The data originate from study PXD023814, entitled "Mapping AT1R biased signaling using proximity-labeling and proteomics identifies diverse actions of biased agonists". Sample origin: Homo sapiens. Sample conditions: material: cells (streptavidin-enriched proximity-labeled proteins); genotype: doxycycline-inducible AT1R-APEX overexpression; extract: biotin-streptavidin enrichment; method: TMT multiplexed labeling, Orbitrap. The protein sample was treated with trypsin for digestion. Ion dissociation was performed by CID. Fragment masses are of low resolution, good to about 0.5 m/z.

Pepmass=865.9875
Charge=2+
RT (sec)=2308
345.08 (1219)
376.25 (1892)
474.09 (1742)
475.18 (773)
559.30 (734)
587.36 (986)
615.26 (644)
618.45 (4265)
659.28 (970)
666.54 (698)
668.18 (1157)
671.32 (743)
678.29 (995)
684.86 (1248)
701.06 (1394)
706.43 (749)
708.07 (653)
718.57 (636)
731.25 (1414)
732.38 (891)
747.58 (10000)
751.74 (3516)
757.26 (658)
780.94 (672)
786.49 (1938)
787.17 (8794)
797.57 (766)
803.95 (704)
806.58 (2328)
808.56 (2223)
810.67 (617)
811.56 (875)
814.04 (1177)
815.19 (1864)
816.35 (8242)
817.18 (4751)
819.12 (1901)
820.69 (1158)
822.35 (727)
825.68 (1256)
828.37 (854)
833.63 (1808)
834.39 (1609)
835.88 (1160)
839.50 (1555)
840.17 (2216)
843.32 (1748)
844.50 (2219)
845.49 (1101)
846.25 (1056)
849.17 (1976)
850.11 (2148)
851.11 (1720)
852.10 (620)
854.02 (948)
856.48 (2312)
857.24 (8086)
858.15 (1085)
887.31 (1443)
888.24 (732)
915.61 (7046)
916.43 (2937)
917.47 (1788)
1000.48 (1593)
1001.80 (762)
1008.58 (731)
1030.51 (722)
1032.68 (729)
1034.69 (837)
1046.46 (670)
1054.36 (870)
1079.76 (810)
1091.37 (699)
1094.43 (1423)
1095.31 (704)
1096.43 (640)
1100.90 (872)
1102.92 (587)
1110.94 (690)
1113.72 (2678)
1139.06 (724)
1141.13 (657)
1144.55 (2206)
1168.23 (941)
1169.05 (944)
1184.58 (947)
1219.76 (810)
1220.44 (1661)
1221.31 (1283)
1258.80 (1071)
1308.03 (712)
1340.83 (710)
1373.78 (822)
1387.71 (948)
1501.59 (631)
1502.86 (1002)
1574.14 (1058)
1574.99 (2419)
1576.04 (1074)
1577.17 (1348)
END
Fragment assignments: b1 = 345.08, y1 = 376.25, b2 = 474.09, a3 = 559.30, b3 = 587.36, y3 = 618.45, b5 = 816.35, b5 13C = 817.18, y5 = 844.50, y5 13C = 845.49, prec-H2O++ = 857.24, b6 = 887.31, b6 13C = 888.24, y6 = 915.61, y6 13C = 916.43, b7 = 1000.48, y7 = 1030.51, b8 = 1113.72, y8 = 1144.55
Likeliest peptide: (tmt)-DEINDALINQK(tmt) (confidence 99%)
Monoisotopic mass: 1729.9616 Da | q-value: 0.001 | From protein: Serine/threonine-protein kinase MARK1 (MARK1, Q9P0L2) | Residues: 347-357 | Species: Homo sapiens | Neutral mass: 1729.960 Da | Residues whose order the peaks leave open: N9-Q10